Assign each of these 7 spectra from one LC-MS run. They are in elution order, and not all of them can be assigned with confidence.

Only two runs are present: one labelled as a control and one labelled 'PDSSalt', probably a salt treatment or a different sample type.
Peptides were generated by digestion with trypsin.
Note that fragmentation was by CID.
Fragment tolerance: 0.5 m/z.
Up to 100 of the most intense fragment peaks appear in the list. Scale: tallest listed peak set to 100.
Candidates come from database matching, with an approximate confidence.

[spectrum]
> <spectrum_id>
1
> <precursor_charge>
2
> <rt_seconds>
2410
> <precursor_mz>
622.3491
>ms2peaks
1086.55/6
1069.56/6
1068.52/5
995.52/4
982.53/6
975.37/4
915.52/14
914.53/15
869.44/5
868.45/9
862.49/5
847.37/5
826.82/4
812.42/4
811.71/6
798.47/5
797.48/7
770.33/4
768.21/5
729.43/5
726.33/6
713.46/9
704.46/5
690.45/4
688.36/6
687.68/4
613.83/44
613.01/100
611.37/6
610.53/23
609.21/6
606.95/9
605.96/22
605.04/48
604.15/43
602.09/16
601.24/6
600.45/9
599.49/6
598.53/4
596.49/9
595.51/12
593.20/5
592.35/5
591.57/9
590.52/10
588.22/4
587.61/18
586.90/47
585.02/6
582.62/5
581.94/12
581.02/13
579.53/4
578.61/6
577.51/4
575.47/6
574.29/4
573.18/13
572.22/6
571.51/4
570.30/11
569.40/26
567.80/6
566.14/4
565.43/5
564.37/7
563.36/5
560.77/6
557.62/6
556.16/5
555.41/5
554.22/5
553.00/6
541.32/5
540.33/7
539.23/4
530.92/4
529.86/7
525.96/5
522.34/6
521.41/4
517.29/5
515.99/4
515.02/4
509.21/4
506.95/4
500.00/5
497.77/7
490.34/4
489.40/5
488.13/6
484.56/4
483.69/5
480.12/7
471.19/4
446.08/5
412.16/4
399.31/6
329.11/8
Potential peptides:
* RGDAGGVLAAISR isolated at M+1 (confidence 99%)
Molecular formula: C51H91N19O17
Residues whose order the peaks leave open: G2-D3, A4-G6, V7-L8, I11-R13
Peak assignments:
| m/z | ion |
|---|---|
| 517.29 | y5 |
| 729.43 | y7 |
| 914.53 | y10 |
| 1086.55 | y12 |
| 329.11 | b3 |
| 726.33 | b8 |
| 797.48 | b9 |
| 868.45 | b10 |
| 613.01 | parent-H2O(2+) |
| 798.47 | b9 iso1 |
| 869.44 | b10 iso1 |

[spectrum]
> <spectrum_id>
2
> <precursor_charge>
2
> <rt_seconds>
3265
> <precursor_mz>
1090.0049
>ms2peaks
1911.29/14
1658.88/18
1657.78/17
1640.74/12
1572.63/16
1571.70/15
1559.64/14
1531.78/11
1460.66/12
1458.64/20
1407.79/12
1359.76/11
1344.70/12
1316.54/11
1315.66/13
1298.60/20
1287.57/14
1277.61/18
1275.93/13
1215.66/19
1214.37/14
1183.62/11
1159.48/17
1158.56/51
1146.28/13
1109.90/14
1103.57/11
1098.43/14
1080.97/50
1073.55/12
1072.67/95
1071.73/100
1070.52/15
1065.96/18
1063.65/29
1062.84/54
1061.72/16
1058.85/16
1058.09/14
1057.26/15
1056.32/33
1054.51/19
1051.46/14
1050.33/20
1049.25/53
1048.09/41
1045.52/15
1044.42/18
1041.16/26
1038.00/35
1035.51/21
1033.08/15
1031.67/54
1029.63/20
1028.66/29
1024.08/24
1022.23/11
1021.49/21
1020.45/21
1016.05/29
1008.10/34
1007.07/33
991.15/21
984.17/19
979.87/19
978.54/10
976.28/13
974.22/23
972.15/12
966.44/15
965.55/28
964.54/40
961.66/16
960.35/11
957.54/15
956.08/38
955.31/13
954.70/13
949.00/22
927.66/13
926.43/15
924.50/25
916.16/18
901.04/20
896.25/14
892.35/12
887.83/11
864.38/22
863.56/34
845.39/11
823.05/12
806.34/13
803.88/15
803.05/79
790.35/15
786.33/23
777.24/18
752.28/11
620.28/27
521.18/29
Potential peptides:
* YTIGGDLGGGEGHTGWVSC(cam)VR isolated at M+1 (confidence 99%)
Molecular formula: C93H140N28O31S
Residues whose order the peaks leave open: G4-D6, G12-H13, S18-R21
Peak assignments:
| m/z | ion |
|---|---|
| 521.18 | y4 |
| 620.28 | y5 |
| 806.34 | y6 |
| 863.56 | y7 |
| 964.54 | y8 |
| 1158.56 | y10 |
| 1287.57 | y11 |
| 1344.70 | y12 |
| 1458.64 | y14 |
| 1571.70 | y15 |
| 901.04 | y18(2+) |
| 957.54 | y19(2+) |
| 1008.10 | y20(2+) |
| 777.24 | b8 |
| 1020.45 | b11 |
| 1214.37 | b13 |
| 1315.66 | b14 |
| 1657.78 | b17 |
| 845.39 | y7-H2O |
| 1080.97 | parent-H2O(2+) |
| 864.38 | y7 iso1 |
| 965.55 | y8 iso1 |
| 1159.48 | y10 iso1 |
| 1316.54 | b14 iso1 |
| 1572.63 | y15 iso1 |
| 1658.88 | b17 iso1 |

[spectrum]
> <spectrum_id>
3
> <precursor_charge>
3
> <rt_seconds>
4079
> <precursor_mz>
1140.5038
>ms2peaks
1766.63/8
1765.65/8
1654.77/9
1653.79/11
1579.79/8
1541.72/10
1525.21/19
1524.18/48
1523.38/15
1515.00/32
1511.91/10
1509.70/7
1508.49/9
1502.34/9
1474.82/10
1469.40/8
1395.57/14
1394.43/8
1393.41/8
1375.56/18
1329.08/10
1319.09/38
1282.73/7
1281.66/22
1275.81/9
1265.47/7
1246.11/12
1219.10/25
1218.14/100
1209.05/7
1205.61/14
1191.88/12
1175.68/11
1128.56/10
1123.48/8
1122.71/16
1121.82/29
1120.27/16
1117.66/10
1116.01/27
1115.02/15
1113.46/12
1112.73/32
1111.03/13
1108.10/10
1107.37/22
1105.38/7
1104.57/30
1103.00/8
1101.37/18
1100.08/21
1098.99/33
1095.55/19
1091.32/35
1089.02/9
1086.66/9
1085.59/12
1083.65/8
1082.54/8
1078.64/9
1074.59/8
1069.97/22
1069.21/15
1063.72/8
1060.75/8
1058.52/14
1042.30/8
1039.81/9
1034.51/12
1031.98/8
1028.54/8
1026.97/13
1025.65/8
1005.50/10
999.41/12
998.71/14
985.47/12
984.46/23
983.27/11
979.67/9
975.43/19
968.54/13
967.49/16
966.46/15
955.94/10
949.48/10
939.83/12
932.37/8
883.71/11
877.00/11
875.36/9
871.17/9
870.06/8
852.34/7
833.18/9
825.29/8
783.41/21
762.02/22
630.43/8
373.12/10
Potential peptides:
* APDLSSVISN(deam)PEASTAIQEDDEDC(cam)DETGVEPK (confidence 50%)
* APDLSSVISNPEASTAIQEDDEDC(cam)DETGVEPK isolated at M+1 (confidence 35%)
Peak assignments, assuming the first:
| m/z | ion |
|---|---|
| 373.12 | y3 |
| 630.43 | y6 |
| 1034.51 | y9 |
| 1393.41 | y12 |
| 1508.49 | y13 |
| 1765.65 | y15 |
| 939.83 | y16(2+) |
| 975.43 | y17(2+) |
| 1218.14 | y22(2+) |
| 1275.81 | y23(2+) |
| 1319.09 | y24(2+) |
| 783.41 | b8 |
| 1082.54 | b11 |
| 1541.72 | b16 |
| 1395.57 | b26(2+) |
| 1474.82 | b28(2+) |
| 1524.18 | b29(2+) |
| 1209.05 | y22-H2O(2+) |
| 852.34 | b9-H2O |
| 967.49 | b10-H2O |
| 1515.00 | b29-H2O(2+) |
| 1579.79 | b30-H2O(2+) |
| 1375.56 | y25(2+) or y12-H2O |
| 968.54 | b10-H2O iso1 |
| 1394.43 | y12 iso1 |
| 1766.63 | y15 iso1 |

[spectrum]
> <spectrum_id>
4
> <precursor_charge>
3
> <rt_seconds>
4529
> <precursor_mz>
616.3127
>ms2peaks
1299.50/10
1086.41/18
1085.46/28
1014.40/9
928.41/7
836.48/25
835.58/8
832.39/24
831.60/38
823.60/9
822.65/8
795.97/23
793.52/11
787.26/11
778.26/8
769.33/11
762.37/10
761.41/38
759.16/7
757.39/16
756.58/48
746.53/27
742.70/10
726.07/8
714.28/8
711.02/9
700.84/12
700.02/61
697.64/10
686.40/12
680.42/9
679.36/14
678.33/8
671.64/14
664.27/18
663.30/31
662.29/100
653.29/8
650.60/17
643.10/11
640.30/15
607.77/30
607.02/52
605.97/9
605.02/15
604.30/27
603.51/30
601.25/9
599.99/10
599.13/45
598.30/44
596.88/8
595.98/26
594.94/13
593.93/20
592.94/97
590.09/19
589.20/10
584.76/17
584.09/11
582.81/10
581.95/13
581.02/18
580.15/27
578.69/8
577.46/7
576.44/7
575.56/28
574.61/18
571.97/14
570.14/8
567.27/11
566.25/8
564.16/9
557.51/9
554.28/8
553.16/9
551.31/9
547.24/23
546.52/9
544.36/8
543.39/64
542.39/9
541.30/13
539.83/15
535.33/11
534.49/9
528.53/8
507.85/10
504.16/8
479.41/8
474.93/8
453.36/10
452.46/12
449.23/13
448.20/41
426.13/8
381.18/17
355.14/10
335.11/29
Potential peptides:
* ALAVADVEMNAVDVLC(cam)R isolated at M+1 (confidence 99%)
Molecular formula: C77H132N22O26S2
Residues whose order the peaks leave open: A1-L2, M9-N10
Peak assignments:
| m/z | ion |
|---|---|
| 335.11 | y2 |
| 448.20 | y3 |
| 547.24 | y4 |
| 662.29 | y5 |
| 761.41 | y6 |
| 832.39 | y7 |
| 653.29 | y11(2+) |
| 711.02 | y12(2+) |
| 746.53 | y13(2+) |
| 795.97 | y14(2+) |
| 831.60 | y15(2+) |
| 355.14 | b4 |
| 426.13 | b5 |
| 541.30 | b6 |
| 640.30 | b7 |
| 769.33 | b8 |
| 1014.40 | b10 |
| 507.85 | b10(2+) |
| 1085.46 | b11 |
| 543.39 | b11(2+) |
| 592.94 | b12(2+) |
| 1299.50 | b13 |
| 700.02 | b14(2+) |
| 756.58 | b15(2+) |
| 836.48 | b16(2+) |
| 928.41 | y8-H2O |
| 449.23 | y3 iso1 |
| 663.30 | y5 iso1 |
| 762.37 | y6 iso1 |
| 1086.41 | b11 iso1 |

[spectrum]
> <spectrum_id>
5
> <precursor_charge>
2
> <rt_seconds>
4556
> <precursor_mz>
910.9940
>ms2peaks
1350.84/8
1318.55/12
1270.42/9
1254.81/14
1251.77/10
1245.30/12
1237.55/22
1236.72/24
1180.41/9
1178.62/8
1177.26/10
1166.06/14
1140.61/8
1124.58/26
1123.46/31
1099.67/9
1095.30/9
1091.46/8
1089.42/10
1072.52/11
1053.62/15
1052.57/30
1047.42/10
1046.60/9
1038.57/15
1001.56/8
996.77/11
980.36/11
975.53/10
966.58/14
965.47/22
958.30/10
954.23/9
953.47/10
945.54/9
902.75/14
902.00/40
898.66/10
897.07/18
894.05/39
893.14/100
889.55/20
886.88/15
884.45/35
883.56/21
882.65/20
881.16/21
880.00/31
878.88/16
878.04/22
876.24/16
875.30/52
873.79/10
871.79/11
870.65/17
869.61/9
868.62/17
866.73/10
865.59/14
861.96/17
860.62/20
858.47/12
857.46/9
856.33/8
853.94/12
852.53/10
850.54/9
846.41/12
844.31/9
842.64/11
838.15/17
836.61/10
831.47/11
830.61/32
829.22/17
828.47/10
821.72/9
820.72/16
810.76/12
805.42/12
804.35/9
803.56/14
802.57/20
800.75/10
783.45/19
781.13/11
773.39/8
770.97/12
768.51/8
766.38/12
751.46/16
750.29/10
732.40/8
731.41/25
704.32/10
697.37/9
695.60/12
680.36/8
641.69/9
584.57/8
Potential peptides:
* VQNELLASYATQLLEK isolated at M+1 (confidence 99%)
Molecular formula: C81H134N20O27
Residues whose order the peaks leave open: V1-L5, T11-K16
Peak assignments:
| m/z | ion |
|---|---|
| 731.41 | y6 |
| 802.57 | y7 |
| 965.47 | y8 |
| 1052.57 | y9 |
| 1123.46 | y10 |
| 1236.72 | y11 |
| 697.37 | b6 |
| 768.51 | b7 |
| 680.36 | b6-NH3 |
| 751.46 | b7-NH3 |
| 1072.52 | b10-NH3 |
| 732.40 | y6 iso1 |
| 966.58 | y8 iso1 |
| 1053.62 | y9 iso1 |
| 1124.58 | y10 iso1 |
| 1237.55 | y11 iso1 |

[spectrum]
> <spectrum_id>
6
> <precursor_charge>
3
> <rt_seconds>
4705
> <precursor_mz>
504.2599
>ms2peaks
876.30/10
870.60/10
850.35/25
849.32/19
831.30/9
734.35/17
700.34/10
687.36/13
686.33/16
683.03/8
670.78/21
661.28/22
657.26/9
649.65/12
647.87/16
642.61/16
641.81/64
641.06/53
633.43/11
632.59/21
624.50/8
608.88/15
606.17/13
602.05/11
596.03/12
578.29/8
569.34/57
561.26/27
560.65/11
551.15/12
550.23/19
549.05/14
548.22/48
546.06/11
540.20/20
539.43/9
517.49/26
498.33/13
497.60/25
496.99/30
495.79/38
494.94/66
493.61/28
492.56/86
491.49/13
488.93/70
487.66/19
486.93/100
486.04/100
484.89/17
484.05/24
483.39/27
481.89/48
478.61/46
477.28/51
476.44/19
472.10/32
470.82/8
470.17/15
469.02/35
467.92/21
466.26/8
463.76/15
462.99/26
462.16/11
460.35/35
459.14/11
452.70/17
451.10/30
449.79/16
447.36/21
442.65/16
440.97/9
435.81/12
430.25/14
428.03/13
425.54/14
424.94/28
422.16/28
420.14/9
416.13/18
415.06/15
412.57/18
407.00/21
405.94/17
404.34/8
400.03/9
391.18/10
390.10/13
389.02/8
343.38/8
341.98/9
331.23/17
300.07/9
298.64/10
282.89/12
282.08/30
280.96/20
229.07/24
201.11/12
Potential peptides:
* DIAMAALYLASDAGK isolated at M+1 (confidence 99%)
Molecular formula: C66H108N16O22S
Residues whose order the peaks leave open: D1-I2, M4-A6, D12-K15
Peak assignments:
| m/z | ion |
|---|---|
| 390.10 | y4 |
| 477.28 | y5 |
| 548.22 | y6 |
| 661.28 | y7 |
| 331.23 | y7(2+) |
| 469.02 | y9(2+) |
| 641.81 | y13(2+) |
| 229.07 | b2 |
| 300.07 | b3 |
| 686.33 | b7 |
| 849.32 | b8 |
| 481.89 | b9(2+) |
| 517.49 | b10(2+) |
| 201.11 | a2 |
| 549.05 | y6 iso1 |

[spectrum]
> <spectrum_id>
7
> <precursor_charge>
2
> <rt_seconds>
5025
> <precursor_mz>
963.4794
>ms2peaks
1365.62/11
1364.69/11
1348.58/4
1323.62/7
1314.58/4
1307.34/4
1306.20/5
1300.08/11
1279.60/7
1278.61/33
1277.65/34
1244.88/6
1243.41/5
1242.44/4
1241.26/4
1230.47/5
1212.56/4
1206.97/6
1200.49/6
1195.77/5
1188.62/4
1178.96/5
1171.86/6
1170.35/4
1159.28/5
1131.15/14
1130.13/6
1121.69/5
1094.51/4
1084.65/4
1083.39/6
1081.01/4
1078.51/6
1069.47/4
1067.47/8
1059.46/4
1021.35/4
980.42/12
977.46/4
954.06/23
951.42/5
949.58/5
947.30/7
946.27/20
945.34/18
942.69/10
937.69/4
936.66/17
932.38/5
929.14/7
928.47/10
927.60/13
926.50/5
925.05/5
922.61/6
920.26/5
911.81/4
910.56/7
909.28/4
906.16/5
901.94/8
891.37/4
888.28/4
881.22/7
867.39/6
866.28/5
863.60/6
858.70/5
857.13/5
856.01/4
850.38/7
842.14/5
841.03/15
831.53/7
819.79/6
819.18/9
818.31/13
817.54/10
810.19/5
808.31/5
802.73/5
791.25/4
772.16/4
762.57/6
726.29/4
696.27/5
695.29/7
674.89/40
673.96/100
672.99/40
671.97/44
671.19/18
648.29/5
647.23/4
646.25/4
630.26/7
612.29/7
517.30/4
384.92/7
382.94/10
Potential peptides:
* LMTSGASPLSADVMEFLR isolated at M+1 (confidence 99%)
Molecular formula: C83H137N21O27S2
Residues whose order the peaks leave open: L1-M2, T3-A6, P8-L9, D12-V13, M14-R18
Peak assignments:
| m/z | ion |
|---|---|
| 695.29 | y5 |
| 909.28 | y7 |
| 980.42 | y8 |
| 1067.47 | y9 |
| 1277.65 | y11 |
| 1364.69 | y12 |
| 841.03 | y16(2+) |
| 648.29 | b7 |
| 945.34 | b10 |
| 1230.47 | b13 |
| 891.37 | y7-H2O |
| 673.96 | y12-H2O(2+) |
| 630.26 | b7-H2O |
| 927.60 | b10-H2O |
| 1212.56 | b13-H2O |
| 954.06 | parent-H2O(2+) |
| 928.47 | b10-H2O iso1 |
| 1278.61 | y11 iso1 |
| 1365.62 | y12 iso1 |